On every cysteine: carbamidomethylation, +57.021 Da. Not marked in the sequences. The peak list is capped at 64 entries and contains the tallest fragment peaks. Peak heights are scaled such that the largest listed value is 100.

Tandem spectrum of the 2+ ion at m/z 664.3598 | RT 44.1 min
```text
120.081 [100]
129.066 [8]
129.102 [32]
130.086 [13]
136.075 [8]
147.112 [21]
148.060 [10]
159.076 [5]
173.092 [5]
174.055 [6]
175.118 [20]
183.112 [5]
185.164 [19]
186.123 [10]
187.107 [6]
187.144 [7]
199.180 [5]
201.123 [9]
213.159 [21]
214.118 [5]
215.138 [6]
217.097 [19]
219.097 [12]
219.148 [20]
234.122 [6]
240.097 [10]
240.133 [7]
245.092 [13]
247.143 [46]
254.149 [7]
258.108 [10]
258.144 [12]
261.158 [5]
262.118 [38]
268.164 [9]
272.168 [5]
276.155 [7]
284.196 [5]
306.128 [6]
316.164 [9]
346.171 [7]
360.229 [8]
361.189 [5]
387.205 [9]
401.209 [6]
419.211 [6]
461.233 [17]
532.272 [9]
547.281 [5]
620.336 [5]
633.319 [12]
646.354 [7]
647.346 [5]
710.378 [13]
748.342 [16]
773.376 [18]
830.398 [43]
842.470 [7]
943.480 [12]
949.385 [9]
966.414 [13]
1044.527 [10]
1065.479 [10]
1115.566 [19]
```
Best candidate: VLATLGPEESVGR (almost certain)
Explained intensity: 22%
Cleavages seen: 7 of 12
Organism: Mus musculus
Precursor neutral mass: 1326.705 Da
Fragment ions:
y1 175.118
a2 185.164
b2 213.159
internal-LGP 268.164
b3 284.196
y4-NH3 401.209
y5 547.281
y7 773.376
y8 830.398
y9 943.480
y10 1044.527
y11 1115.566

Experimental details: The sample analysed here came from Mus musculus. Sample conditions: material: male germ cells; fraction: fraction 1. Proteins were digested with trypsin. The instrument was Q Exactive HF, and the fragmentation method was HCD.